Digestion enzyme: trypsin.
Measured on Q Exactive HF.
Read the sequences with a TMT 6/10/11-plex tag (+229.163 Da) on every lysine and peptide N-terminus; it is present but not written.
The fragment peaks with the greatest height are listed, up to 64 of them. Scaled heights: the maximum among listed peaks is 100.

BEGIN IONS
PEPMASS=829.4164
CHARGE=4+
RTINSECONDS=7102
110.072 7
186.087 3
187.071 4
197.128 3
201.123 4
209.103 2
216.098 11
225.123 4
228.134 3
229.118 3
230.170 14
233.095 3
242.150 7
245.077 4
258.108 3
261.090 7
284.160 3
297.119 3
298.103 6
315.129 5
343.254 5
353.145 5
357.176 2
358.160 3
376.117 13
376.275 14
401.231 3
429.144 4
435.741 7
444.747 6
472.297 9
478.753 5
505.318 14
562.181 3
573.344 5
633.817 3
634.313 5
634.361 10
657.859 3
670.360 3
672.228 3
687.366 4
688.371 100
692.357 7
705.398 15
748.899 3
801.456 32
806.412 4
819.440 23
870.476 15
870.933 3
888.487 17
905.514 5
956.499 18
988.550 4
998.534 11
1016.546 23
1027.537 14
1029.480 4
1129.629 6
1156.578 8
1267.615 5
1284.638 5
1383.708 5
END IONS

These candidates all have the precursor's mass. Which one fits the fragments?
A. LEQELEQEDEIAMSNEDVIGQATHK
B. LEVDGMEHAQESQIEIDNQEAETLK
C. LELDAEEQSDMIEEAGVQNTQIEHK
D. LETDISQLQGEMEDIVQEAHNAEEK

Best fit: D

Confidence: confident, 99%
Explained peaks:
m/z 110.072: imm. H
m/z 186.087: internal QG
m/z 187.071: internal GE
m/z 201.123: internal IS
m/z 209.103: internal AH
m/z 216.098: internal SQ
m/z 228.134: internal VQ
m/z 229.118: internal DI
m/z 230.170: tag ion
m/z 233.095: internal EM-CO
m/z 242.150: internal QL
m/z 245.077: internal ED
m/z 258.108: internal QE
m/z 261.090: internal EM
m/z 297.119: internal QGE-H2O
m/z 315.129: internal QGE
m/z 343.254: b1
m/z 357.176: internal VQE
m/z 358.160: internal EDI
m/z 376.117: internal MED
m/z 376.275: y1
m/z 472.297: b2
m/z 478.753: y6(2+)
m/z 505.318: y2
m/z 573.344: b3
m/z 633.817: y9-H2O(2+)
m/z 634.313: y9-NH3(2+)
m/z 634.361: y3
m/z 670.360: b4-H2O
m/z 688.371: b4
m/z 692.357: y10(2+)
m/z 705.398: y4
m/z 748.899: y11(2+)
m/z 801.456: b5
m/z 806.412: y12(2+)
m/z 819.440: y5
m/z 870.476: b6-H2O
m/z 870.933: y13(2+)
m/z 888.487: b6
m/z 956.499: y6
m/z 988.550: a7
m/z 998.534: b7-H2O
m/z 1016.546: b7
m/z 1027.537: y7
m/z 1029.480: y16(2+)
m/z 1129.629: b8
m/z 1156.578: y8
m/z 1267.615: y9-NH3
m/z 1284.638: y9
m/z 1383.708: y10